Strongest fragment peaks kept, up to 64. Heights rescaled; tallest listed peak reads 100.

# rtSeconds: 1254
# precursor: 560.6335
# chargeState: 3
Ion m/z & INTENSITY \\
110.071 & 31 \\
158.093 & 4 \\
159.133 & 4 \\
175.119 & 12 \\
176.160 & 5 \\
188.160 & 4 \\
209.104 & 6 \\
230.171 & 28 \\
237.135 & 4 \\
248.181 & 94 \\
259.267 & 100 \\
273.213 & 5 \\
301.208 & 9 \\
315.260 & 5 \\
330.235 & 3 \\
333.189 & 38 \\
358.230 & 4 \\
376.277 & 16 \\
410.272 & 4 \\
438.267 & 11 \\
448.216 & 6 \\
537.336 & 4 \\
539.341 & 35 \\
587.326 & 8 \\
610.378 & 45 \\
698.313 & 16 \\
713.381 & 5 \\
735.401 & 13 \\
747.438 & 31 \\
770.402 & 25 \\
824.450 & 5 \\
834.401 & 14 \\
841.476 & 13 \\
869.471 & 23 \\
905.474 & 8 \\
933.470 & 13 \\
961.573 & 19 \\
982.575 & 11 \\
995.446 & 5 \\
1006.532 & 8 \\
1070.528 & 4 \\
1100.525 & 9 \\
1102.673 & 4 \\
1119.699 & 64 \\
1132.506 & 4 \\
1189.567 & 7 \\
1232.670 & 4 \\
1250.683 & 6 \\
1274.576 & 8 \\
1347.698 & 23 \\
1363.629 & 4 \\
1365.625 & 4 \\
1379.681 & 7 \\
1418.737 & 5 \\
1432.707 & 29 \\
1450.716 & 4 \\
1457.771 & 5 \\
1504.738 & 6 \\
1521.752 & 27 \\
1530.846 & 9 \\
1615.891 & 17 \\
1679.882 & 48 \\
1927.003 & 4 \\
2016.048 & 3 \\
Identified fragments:
* 376.28 = y1 +K[TMT6plex]
* 539.34 = y2 +Y
* 610.38 = y3 +A
* 747.44 = y4 +H
* 358.23 = b1 +[TMT6plex]-Q
* 834.40 = b6
* 933.47 = b7 +V
* 1070.53 = b8 +H
* 713.38 = b5-CH4SO
* 770.40 = b6-CH4SO
* 869.47 = b7-CH4SO
* 1006.53 = b8-CH4SO
* 330.24 = a1
* 905.47 = a7
* 110.07 = imm. H
* 230.17 = intact tag
Top hit: [TMT6plex]-QM[Oxidation]QGSGVHAYK[TMT6plex]
Assignment confidence: secure
PTMs: a TMT 6/10/11-plex tag on the N-terminus, oxidation on M2 and a TMT 6/10/11-plex tag on K11 | Chemical formula: C67[13C]8H120N18[15N]2O21S | Calculated monoisotopic mass: 1678.8867 Da | Cleavages seen: 6 of 10 | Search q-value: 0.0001 | Taxon: Bacillus subtilis | Precursor neutral mass: 1678.879 Da | Residues whose order the peaks leave open: M2-G6

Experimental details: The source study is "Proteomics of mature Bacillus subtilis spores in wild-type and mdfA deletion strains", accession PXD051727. Sampled organism(s): Bacillus subtilis PY79. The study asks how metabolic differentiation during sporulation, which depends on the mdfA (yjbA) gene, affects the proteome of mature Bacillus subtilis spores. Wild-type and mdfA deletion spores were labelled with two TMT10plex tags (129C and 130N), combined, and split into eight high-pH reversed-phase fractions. Sample details: strain: PY79; material: mature spores; extract: high pH reversed-phase peptide fraction; fraction: 4. The enzyme used for digestion was trypsin. Mass spectrometer used: Orbitrap Fusion.